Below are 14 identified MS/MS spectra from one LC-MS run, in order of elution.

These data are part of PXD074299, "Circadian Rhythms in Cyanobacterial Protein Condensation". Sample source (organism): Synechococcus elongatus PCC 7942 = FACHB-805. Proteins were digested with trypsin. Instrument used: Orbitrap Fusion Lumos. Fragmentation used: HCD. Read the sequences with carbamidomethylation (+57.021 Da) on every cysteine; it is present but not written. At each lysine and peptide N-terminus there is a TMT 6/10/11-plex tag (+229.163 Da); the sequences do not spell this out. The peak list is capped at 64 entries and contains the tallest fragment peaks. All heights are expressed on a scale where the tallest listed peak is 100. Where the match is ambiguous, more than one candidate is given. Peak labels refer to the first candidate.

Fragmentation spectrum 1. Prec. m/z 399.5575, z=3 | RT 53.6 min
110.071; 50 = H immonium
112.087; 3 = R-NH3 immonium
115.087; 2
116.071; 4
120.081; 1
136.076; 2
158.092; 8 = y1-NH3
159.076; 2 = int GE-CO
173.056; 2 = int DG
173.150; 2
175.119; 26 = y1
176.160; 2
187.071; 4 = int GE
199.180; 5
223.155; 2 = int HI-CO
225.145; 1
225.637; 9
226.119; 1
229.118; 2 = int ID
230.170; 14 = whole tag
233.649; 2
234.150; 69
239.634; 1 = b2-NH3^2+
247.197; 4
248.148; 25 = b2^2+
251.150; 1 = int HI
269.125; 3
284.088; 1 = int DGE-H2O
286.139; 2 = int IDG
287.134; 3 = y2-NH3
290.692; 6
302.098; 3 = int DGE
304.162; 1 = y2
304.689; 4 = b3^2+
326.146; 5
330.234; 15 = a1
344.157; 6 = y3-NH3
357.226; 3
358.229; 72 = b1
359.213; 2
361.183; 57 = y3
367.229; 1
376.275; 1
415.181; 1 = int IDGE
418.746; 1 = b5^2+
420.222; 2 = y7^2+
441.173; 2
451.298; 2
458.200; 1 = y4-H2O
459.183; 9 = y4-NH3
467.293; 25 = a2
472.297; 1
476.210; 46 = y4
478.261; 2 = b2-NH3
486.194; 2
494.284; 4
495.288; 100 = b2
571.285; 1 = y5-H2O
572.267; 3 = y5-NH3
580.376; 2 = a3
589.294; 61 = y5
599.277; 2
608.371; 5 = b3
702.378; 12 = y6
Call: QHIIDGER
How sure: 0.99

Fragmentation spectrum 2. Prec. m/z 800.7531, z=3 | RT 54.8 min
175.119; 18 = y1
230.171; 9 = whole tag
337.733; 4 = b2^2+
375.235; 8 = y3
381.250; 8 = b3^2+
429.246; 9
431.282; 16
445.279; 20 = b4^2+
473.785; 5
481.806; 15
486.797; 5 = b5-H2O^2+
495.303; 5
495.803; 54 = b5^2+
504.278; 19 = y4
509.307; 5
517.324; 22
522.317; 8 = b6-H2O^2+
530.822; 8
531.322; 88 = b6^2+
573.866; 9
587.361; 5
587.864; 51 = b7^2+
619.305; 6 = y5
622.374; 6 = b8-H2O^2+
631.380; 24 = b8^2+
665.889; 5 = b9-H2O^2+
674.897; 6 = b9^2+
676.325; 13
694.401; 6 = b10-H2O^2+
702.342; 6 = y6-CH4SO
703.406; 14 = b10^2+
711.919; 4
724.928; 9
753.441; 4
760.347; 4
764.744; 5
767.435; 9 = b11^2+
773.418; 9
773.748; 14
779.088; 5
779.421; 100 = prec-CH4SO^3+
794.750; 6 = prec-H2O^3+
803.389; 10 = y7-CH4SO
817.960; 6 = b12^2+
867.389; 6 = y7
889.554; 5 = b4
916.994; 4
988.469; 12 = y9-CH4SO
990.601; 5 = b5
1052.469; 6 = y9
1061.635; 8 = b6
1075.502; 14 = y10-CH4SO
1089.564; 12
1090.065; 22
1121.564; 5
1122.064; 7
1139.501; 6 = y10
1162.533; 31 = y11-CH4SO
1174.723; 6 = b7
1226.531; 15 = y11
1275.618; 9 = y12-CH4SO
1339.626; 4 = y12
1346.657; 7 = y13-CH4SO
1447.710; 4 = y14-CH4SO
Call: KSSQTAISSGQTM(ox)DETVR
How sure: 0.99

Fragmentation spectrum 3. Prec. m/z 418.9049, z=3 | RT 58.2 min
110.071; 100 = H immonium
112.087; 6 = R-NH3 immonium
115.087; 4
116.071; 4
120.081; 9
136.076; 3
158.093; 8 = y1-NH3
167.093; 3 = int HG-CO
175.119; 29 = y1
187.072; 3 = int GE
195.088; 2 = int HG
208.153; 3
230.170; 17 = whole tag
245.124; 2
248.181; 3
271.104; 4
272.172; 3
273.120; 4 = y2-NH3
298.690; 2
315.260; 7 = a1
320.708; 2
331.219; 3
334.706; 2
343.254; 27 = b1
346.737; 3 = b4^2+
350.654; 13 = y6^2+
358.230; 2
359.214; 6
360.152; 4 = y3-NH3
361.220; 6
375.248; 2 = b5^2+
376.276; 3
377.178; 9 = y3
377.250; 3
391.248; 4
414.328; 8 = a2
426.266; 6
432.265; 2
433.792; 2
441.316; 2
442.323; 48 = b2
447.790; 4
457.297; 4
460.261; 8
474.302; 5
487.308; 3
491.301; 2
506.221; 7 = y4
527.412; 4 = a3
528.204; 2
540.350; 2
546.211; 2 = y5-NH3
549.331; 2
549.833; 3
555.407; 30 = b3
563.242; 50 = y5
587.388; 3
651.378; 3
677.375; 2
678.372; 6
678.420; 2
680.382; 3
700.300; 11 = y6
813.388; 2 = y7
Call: LVLHGESDR
How sure: 0.99

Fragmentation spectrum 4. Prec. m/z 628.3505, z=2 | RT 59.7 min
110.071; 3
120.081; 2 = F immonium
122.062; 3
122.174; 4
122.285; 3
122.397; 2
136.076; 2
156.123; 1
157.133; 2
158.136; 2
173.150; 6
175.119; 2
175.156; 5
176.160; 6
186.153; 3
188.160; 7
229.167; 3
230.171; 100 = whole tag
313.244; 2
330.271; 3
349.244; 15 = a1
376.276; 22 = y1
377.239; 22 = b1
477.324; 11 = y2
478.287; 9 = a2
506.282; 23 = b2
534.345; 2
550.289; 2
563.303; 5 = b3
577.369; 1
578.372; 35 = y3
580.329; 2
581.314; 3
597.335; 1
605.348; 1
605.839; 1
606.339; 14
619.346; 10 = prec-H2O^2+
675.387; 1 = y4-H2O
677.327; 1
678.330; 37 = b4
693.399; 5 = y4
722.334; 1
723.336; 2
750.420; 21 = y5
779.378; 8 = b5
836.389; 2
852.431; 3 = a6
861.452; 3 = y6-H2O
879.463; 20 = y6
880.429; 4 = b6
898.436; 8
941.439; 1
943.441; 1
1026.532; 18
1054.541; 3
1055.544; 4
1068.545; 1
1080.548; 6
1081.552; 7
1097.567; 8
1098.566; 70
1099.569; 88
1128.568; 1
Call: FEGDTTK
How sure: 0.99

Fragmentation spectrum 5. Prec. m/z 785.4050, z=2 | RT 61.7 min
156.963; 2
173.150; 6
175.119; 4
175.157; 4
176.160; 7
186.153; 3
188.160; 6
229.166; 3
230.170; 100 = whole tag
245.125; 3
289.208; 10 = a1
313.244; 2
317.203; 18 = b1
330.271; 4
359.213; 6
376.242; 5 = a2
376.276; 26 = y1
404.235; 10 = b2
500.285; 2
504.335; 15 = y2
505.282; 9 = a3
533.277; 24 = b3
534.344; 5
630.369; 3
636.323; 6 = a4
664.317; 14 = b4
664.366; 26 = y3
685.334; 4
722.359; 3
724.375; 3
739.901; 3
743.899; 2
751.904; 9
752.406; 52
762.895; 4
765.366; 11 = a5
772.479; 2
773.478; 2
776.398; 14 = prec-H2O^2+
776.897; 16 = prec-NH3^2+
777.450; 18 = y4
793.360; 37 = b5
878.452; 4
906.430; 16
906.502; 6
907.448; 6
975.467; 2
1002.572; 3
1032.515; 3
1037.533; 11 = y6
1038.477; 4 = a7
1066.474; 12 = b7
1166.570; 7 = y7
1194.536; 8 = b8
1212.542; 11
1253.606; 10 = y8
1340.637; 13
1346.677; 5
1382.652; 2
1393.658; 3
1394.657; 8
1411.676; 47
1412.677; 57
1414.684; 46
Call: SSEMELCQK
How sure: 0.99

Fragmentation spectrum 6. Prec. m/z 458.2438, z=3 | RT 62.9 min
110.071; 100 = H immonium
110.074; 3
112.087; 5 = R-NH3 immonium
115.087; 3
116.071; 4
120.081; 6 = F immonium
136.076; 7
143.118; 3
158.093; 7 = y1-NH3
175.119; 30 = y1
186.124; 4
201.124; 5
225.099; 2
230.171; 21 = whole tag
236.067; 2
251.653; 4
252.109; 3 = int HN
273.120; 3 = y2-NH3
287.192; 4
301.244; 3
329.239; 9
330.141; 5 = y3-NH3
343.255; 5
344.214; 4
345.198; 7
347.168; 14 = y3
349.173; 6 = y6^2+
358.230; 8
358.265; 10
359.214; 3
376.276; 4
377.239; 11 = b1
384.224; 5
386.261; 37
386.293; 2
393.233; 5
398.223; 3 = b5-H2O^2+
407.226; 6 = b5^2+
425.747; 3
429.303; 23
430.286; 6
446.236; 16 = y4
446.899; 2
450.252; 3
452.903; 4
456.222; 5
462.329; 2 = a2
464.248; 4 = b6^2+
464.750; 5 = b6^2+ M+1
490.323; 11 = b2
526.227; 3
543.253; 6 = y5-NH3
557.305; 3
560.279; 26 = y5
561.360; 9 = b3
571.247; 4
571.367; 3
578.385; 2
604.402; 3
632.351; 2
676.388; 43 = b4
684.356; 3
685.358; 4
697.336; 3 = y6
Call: FLADHNVGDR
How sure: 0.99

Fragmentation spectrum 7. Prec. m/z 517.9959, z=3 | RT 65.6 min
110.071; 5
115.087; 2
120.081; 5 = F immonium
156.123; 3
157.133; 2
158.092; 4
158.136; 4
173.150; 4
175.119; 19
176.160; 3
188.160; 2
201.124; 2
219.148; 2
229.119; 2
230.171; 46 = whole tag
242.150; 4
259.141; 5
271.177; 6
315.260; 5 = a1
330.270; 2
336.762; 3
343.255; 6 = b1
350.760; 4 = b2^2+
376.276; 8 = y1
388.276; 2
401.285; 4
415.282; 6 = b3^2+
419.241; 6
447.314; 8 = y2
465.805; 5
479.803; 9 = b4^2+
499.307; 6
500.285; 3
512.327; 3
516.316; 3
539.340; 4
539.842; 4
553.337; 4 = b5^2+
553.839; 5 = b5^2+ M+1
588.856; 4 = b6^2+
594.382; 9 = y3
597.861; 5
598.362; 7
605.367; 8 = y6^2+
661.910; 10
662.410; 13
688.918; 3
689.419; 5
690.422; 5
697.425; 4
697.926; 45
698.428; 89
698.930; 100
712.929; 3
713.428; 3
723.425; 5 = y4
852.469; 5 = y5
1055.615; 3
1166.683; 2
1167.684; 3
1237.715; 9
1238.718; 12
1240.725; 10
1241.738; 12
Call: LKEEFAK
How sure: 0.90

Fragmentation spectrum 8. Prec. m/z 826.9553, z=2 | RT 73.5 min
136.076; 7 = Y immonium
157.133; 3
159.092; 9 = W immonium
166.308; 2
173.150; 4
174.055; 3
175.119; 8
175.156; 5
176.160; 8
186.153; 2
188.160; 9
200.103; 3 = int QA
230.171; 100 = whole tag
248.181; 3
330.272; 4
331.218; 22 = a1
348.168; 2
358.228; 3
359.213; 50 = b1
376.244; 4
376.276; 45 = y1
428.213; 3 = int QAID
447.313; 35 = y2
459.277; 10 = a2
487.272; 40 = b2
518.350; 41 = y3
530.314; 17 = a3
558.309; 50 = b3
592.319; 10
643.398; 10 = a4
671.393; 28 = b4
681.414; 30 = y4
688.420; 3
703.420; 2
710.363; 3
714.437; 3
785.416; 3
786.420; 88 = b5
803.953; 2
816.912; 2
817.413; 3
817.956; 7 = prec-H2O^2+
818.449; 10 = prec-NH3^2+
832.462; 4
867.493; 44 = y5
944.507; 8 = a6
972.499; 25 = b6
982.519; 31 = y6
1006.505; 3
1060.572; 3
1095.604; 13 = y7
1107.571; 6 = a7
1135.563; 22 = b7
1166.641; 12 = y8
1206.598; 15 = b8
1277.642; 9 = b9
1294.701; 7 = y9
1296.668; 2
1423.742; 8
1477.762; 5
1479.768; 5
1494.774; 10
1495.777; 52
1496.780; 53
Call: EQAIDWYAAK
How sure: 0.99

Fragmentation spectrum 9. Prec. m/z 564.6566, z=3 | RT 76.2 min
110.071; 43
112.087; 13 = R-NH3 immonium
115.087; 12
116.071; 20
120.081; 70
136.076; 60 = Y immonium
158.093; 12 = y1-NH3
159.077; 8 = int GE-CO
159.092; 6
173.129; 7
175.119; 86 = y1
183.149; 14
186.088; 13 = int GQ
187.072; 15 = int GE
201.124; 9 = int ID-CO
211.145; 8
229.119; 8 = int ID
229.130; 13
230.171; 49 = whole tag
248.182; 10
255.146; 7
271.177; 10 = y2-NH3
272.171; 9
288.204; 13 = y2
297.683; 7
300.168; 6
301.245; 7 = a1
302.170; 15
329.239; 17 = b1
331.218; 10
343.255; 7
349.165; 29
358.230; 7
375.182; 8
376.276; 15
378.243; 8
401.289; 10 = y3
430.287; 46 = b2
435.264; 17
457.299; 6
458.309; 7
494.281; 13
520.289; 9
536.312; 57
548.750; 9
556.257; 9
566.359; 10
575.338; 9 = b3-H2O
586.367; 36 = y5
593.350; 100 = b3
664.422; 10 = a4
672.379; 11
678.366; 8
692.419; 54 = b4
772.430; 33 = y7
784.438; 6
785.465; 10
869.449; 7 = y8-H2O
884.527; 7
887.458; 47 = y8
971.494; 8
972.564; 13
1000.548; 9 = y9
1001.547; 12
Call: VTYVIDGEGQIIR
How sure: 0.99

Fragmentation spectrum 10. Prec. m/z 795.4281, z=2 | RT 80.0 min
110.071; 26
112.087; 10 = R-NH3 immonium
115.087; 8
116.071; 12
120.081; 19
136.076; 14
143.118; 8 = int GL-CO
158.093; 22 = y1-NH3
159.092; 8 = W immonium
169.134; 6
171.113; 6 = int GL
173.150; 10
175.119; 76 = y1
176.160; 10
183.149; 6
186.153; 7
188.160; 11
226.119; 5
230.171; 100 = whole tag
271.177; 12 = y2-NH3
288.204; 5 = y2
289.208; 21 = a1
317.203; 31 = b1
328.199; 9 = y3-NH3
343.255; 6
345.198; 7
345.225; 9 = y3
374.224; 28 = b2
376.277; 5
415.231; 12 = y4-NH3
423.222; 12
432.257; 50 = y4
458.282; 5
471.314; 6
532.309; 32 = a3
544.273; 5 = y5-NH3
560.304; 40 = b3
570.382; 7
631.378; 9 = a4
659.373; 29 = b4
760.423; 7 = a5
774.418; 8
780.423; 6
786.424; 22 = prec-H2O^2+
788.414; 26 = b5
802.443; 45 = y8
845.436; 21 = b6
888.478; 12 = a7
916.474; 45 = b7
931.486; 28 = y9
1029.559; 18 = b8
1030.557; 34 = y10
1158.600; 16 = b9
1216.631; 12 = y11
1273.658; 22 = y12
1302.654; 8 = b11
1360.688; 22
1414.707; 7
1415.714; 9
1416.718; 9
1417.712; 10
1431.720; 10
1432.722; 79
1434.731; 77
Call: SGWVEGAIESGLR
How sure: 0.99

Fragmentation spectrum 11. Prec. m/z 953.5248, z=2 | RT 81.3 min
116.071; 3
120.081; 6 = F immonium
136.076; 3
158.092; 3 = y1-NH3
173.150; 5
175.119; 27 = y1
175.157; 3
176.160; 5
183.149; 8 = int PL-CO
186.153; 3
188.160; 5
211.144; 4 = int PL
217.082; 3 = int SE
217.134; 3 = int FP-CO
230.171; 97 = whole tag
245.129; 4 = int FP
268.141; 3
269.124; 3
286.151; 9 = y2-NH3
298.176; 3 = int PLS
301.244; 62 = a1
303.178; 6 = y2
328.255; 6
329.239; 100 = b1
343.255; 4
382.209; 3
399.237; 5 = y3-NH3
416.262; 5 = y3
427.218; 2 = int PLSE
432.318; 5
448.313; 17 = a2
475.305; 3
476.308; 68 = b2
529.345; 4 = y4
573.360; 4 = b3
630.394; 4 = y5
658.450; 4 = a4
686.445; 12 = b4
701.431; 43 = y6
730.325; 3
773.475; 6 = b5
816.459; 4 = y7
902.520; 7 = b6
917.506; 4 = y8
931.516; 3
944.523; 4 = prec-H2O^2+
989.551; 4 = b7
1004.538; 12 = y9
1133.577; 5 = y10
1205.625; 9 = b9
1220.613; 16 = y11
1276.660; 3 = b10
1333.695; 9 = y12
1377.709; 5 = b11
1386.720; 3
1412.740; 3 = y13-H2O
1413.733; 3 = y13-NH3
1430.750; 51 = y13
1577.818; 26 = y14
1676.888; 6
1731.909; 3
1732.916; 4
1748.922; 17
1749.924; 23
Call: VFPLSESTDATLLQR
How sure: 0.99

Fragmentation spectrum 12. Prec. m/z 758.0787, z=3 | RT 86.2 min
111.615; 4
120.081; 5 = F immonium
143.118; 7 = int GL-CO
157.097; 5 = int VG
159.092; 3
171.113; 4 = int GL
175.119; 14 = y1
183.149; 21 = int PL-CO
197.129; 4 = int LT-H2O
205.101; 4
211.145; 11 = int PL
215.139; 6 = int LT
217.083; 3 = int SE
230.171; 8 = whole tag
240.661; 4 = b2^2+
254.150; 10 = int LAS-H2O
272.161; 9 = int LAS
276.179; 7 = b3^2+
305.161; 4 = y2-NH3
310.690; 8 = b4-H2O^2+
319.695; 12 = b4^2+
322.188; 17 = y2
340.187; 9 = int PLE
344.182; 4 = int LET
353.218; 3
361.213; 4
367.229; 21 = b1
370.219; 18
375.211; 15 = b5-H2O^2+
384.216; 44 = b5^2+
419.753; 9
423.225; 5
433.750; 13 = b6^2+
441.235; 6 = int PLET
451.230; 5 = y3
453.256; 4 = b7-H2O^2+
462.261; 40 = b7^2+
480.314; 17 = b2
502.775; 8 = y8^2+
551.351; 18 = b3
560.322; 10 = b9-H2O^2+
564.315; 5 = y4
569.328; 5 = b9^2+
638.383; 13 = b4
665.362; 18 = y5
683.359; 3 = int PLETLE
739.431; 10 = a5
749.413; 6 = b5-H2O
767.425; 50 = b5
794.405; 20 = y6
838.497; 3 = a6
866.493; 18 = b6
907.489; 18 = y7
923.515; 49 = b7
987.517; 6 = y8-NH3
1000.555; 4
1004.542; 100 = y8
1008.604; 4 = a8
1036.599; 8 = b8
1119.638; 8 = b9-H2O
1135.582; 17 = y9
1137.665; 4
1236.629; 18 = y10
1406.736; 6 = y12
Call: HLASEVGLTMPLETLEFR
How sure: 0.99

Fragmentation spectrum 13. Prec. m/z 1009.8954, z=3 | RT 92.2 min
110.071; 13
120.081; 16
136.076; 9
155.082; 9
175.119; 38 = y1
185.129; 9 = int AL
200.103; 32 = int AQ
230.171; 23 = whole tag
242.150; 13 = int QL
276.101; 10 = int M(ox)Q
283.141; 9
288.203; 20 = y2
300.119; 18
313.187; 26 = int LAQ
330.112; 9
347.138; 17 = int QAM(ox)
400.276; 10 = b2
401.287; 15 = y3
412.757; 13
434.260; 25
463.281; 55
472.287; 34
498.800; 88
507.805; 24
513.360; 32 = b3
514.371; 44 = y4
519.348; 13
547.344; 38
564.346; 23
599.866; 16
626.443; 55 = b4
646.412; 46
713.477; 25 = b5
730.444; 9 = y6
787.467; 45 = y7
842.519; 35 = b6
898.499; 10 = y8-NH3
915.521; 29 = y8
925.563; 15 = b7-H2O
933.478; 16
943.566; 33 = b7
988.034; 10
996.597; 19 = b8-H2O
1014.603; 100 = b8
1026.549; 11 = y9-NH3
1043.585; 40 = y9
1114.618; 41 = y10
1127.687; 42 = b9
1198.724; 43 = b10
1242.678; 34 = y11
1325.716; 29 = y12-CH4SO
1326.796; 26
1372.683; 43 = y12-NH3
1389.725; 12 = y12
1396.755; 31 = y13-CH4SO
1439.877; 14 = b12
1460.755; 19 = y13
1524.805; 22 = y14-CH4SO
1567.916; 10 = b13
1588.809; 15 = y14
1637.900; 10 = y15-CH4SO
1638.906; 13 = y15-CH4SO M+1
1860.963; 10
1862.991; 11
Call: GILISETALAQLQAM(ox)QAQQGTDLLLR
How sure: 0.99

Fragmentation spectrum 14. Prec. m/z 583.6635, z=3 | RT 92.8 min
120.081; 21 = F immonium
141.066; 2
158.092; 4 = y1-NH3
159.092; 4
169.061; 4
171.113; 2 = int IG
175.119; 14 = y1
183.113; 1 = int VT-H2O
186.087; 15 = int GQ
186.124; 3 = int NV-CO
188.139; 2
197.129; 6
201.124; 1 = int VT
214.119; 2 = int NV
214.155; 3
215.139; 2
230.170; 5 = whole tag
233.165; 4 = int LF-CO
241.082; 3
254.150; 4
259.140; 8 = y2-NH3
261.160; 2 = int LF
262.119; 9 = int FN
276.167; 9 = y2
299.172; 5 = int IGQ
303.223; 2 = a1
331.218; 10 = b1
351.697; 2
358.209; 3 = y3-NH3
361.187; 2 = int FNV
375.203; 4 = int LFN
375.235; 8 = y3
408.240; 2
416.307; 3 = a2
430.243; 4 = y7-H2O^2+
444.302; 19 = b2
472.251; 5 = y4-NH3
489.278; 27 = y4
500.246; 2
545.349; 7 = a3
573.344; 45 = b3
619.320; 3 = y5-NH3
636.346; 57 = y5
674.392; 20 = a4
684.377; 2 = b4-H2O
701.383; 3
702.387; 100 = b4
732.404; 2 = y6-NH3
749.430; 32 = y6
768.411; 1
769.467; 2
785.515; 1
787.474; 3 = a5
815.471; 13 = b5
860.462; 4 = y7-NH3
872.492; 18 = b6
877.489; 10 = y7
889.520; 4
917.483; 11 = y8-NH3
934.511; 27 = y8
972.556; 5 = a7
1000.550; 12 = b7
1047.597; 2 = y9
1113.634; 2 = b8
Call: TLEEIGQLFNVTR
How sure: 0.99